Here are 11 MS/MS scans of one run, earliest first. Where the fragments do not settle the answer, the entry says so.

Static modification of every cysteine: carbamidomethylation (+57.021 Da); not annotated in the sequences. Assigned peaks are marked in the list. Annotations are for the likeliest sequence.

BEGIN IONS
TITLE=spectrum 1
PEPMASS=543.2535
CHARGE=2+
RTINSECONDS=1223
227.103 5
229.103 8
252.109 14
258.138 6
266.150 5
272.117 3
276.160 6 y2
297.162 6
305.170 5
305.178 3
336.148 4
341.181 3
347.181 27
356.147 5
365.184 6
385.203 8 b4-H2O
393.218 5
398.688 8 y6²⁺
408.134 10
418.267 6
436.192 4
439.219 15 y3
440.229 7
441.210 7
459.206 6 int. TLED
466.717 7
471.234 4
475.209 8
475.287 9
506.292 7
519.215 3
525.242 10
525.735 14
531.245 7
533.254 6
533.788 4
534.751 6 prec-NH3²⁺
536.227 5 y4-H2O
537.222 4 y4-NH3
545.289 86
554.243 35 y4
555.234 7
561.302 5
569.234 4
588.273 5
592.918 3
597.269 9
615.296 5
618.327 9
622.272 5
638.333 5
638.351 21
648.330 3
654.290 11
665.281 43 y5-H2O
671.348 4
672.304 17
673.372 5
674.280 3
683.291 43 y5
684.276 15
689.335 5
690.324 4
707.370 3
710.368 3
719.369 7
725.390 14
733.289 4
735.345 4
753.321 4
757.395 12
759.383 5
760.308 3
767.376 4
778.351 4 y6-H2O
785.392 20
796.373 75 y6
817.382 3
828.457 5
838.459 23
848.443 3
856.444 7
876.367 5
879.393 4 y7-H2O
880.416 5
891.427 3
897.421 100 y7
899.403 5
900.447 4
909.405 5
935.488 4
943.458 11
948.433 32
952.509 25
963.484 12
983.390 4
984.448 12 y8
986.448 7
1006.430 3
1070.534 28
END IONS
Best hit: TSTLEDYEK
Est. probability: 99%

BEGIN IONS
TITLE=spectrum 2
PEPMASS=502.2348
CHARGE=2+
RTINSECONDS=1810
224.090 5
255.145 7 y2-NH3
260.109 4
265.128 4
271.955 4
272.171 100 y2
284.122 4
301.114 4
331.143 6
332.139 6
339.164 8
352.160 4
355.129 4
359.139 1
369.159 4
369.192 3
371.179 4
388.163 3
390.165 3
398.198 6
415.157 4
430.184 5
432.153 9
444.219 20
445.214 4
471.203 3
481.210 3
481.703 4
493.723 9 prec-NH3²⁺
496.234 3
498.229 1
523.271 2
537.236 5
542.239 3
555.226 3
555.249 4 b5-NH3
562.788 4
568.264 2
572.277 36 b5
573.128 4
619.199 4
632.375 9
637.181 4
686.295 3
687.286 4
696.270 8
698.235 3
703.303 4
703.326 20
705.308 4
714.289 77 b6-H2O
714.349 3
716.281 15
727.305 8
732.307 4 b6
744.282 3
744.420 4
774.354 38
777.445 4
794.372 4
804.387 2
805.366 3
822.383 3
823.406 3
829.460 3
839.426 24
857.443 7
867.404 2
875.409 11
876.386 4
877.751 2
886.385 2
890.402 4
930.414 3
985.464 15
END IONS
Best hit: ITNENCPR
Est. probability: 55%

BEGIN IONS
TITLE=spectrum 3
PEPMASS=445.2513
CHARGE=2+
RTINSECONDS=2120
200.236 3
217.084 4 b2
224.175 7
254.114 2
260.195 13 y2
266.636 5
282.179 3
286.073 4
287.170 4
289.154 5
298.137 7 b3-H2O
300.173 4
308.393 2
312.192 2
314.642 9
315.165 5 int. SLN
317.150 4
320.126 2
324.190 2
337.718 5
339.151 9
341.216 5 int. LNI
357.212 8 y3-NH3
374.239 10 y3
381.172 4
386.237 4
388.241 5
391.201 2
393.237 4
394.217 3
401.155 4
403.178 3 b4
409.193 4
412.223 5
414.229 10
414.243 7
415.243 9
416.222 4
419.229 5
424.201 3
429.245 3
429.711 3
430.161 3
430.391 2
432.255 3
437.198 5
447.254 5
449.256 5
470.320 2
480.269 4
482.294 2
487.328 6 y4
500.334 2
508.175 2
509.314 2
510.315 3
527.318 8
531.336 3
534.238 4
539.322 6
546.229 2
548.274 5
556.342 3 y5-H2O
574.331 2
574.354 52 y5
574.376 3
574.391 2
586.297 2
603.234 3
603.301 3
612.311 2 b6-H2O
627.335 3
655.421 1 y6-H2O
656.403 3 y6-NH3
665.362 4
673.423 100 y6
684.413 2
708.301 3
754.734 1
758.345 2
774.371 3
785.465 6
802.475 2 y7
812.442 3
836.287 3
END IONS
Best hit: SEVSLNIK
Est. probability: 99%

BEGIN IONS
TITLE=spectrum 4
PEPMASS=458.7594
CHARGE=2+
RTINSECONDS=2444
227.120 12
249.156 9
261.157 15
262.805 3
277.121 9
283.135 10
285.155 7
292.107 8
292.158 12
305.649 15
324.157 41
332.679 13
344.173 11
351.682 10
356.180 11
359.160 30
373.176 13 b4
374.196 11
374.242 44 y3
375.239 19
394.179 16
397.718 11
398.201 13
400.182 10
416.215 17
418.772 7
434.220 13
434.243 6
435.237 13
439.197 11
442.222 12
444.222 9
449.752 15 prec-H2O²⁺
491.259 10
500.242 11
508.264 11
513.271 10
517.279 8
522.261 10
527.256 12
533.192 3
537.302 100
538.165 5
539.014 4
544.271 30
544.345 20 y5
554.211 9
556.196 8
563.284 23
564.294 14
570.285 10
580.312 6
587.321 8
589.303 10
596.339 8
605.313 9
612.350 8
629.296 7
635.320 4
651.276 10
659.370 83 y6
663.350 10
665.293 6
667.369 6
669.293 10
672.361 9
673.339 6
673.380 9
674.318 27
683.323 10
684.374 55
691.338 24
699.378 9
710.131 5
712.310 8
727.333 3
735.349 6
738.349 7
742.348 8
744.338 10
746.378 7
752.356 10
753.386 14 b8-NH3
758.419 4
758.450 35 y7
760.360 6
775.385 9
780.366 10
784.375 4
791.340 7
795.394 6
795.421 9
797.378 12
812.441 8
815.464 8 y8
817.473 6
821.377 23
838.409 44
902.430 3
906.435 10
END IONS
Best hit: TGVDLGNLK
Est. probability: 98%
Apparently also in the isolation window: FGKTEQFYLGGK, charge 3, m/z 458.91; its peaks: y3 = 261.157, b4 = 434.243, y5 = 537.302, b5 = 563.284, y6 = 684.374, b6 = 691.338, b7 = 838.409

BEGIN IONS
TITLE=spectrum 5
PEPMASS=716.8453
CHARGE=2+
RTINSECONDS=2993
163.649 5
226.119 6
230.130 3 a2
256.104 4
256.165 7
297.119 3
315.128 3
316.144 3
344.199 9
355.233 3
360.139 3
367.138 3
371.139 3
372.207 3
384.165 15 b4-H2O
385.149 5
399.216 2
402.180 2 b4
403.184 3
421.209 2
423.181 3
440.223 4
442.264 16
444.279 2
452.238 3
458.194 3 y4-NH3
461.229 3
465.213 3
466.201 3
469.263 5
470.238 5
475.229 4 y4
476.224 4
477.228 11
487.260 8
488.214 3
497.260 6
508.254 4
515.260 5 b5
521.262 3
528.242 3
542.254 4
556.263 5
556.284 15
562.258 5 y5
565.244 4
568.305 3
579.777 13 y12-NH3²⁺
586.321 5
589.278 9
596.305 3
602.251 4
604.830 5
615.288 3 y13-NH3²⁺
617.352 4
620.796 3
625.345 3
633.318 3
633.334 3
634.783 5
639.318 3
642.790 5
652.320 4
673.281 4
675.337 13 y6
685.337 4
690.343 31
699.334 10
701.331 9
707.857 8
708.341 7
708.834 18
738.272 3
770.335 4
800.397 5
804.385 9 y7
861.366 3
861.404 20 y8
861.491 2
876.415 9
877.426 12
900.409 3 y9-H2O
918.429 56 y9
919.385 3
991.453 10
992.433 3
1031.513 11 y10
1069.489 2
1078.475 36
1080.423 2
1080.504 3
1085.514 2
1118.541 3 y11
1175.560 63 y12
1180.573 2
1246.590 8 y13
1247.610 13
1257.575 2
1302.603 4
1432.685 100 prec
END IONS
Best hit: WAGSLGGELSDNAR
Est. probability: 99%
Apparently also in the isolation window: GVVVSDWGGVNDTK, charge 2, m/z 716.85; its peaks: b3 = 256.165, b4 = 355.233, b5 = 442.264, y4 = 477.228, y6 = 633.318, y7 = 690.343, b8 = 800.397, y8 = 876.415, y9 = 991.453, y10 = 1078.475

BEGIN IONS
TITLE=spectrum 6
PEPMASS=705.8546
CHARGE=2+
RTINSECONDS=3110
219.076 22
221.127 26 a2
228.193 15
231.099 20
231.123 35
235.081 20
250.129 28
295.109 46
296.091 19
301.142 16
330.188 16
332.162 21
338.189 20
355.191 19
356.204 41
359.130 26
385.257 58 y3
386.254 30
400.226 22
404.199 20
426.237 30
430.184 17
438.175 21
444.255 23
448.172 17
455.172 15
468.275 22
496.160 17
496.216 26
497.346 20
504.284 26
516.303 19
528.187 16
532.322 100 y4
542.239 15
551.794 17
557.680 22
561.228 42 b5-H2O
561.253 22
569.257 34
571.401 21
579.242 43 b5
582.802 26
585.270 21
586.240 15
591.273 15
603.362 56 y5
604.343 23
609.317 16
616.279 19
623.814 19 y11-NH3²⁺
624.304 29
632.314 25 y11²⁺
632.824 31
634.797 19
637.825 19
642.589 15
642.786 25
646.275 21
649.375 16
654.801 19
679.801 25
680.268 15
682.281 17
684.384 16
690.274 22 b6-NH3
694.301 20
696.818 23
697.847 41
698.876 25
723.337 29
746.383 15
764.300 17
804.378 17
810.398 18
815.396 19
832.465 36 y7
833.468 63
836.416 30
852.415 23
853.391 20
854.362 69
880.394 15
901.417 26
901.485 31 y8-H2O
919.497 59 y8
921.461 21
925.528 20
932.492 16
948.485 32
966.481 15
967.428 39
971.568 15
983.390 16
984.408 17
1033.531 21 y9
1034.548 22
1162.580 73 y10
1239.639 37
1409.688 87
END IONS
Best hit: FTENSQTAFPLR
Est. probability: 99%

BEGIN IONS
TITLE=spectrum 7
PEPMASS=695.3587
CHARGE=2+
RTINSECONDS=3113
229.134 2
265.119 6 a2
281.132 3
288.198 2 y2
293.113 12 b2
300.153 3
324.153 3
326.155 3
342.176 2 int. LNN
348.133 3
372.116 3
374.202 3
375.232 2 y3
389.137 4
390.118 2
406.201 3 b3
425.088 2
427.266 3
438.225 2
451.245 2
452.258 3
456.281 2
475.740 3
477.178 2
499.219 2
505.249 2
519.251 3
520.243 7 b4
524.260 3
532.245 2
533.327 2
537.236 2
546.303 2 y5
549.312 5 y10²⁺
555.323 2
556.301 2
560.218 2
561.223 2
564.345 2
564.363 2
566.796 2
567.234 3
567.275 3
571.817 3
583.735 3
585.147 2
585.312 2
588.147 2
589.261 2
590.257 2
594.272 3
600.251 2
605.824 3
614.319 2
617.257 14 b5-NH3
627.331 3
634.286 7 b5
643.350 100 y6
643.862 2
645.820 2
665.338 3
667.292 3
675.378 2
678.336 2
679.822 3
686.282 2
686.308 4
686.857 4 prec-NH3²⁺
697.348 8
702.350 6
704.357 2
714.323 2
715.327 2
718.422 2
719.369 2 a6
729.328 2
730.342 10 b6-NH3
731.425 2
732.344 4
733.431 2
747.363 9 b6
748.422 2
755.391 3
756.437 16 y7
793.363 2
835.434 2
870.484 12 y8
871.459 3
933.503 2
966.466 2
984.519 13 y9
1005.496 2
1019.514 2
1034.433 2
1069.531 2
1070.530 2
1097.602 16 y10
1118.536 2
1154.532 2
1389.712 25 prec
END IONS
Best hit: YELNNLPNGSLR
Est. probability: 99%

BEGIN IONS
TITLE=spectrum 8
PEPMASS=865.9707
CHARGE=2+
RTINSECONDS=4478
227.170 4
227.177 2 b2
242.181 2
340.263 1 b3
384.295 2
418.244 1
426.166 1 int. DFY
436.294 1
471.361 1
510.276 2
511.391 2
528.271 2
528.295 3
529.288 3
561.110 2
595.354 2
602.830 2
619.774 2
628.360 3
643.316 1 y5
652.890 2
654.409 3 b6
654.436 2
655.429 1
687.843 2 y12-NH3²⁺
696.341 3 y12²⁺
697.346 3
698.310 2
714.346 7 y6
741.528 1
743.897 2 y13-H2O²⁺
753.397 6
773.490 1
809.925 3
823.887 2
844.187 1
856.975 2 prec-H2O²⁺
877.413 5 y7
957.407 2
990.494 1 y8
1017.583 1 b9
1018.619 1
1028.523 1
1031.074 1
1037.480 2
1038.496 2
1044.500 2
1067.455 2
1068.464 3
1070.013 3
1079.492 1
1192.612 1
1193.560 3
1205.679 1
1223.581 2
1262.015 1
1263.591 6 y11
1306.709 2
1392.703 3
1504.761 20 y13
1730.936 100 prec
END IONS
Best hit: LLLKADSLYADFYAK
Est. probability: 99%

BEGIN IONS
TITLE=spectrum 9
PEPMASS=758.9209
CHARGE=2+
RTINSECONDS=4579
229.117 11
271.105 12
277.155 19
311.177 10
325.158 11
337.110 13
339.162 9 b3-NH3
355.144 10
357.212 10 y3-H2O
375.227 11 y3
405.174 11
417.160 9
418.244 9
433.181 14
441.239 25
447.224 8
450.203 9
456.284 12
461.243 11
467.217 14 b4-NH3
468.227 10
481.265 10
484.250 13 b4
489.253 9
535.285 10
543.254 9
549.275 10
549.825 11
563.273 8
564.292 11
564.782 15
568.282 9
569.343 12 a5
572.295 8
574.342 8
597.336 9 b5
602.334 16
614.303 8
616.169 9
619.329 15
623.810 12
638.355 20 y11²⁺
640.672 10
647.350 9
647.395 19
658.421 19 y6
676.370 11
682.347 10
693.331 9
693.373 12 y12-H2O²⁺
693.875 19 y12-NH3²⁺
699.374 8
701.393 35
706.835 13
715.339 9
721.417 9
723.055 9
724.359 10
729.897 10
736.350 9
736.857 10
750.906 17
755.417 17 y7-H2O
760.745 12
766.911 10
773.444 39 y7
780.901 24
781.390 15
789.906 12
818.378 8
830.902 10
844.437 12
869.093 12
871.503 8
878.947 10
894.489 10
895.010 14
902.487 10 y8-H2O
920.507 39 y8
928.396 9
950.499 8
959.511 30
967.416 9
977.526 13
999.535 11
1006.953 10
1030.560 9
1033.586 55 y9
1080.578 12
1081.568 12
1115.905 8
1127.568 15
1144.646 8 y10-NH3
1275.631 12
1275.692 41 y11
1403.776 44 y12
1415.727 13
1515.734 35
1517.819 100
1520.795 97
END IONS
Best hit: IQNQLFDLGIIDK
Est. probability: 99%

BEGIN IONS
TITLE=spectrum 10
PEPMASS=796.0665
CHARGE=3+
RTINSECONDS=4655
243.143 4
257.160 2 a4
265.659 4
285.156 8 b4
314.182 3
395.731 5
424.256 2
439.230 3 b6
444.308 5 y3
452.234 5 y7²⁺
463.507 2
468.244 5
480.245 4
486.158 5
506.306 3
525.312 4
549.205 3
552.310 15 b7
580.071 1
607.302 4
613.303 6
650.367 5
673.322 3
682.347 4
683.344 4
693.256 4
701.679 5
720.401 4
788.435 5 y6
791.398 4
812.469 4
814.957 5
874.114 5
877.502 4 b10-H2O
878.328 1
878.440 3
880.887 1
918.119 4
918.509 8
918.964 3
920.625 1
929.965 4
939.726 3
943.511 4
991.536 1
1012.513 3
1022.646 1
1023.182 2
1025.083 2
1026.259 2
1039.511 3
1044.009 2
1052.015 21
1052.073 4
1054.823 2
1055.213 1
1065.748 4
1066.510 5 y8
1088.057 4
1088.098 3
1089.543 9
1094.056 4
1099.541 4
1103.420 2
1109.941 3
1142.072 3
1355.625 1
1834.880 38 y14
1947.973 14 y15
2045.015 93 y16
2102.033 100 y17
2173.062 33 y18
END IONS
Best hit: GGVAGPLPFVFYDYDQTDLRR
Est. probability: 90%

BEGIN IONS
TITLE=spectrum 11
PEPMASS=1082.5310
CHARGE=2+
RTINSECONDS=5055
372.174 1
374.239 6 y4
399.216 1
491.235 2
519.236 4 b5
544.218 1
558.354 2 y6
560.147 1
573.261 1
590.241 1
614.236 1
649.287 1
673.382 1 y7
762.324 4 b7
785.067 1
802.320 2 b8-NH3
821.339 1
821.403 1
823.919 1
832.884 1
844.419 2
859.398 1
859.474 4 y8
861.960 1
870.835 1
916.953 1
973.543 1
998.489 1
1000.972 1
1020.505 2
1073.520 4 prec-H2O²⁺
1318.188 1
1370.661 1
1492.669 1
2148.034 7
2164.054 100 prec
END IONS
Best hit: AGFGWENGPFEIWDAIGVAK
Est. probability: 90%

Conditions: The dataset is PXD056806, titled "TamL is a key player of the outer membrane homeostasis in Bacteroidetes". Sample from Flavobacterium johnsoniae. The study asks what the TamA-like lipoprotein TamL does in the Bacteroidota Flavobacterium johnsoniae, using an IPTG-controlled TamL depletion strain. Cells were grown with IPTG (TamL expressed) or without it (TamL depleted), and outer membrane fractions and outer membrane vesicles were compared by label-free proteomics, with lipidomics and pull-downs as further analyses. The sample: medium: CYE medium. The protein sample was treated with trypsin for digestion. The instrument used was timsTOF Pro.